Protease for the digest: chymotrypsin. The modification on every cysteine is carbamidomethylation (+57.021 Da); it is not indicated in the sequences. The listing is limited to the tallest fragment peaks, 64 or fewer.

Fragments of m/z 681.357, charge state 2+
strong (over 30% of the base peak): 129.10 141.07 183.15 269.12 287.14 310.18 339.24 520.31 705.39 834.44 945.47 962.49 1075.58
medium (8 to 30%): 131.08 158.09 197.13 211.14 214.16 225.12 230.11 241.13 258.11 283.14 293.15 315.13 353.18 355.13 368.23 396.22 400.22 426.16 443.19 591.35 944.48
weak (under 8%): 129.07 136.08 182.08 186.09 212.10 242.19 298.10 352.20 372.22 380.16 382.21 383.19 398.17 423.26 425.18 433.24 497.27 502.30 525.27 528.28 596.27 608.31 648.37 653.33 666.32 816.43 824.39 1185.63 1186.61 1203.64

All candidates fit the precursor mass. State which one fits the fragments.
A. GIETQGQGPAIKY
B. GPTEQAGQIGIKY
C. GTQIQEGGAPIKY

C, GTQIQEGGAPIKY.

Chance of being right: 99%
Peak labels:
ion	m/z
int. GA	129.07
a2	131.08
imm(Y)	136.08
b2-H2O	141.07
y1	182.08
int. PI-CO	183.15
int. GGA	186.09
int. PI	211.14
int. TQ-H2O	212.10
int. TQ	230.11
int. IK	242.19
int. QE	258.11
b3-H2O	269.12
int. GGAP	283.14
b3	287.14
y2-NH3	293.15
y2	310.18
int. QEG	315.13
int. PIK	339.24
a4	372.22
b4-H2O	382.21
b4-NH3	383.19
b4	400.22
y3	423.26
y4-H2O	502.30
y4	520.31
b5	528.28
y5	591.35
y6	648.37
y7	705.39
y8-H2O	816.43
b9-H2O	824.39
y8	834.44
y9-H2O	944.48
y9-NH3	945.47
y9	962.49
y10	1075.58
y11-H2O	1185.63
y11-NH3	1186.61
y11	1203.64